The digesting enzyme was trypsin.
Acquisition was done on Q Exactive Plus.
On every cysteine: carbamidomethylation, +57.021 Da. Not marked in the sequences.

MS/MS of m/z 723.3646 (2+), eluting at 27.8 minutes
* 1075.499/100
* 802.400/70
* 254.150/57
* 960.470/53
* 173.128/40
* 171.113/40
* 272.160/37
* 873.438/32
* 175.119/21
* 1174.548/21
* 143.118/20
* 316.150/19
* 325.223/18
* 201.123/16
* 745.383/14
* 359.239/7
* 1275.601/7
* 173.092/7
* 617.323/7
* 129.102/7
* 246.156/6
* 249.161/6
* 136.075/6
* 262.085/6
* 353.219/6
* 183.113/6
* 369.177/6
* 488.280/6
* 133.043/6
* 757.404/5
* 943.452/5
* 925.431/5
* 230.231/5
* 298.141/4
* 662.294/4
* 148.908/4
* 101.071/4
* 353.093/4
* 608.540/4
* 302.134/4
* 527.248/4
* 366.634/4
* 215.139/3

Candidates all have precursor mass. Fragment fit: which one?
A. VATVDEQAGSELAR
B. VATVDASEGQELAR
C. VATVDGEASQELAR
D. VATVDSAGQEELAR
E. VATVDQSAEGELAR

Candidate D: VATVDSAGQEELAR. For the b and y ions, the match counts are 10 for A, 11 for B, 10 for C, 14 for D and 11 for E.

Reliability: 99%
What each peak is:
101.07: imm Q
143.12: a2
171.11: b2
173.09: internal AT
173.13: internal TV-CO
175.12: y1
183.11: internal TV-H2O
201.12: internal TV
246.16: y2
254.15: b3-H2O
272.16: b3
298.14: internal TVD-H2O
302.13: internal VDS
316.15: internal TVD
353.22: b4-H2O
359.24: y3
488.28: y4
617.32: y5
745.38: y6
802.40: y7
873.44: y8
943.45: y9-NH3
960.47: y9
1075.50: y10
1174.55: y11
1275.60: y12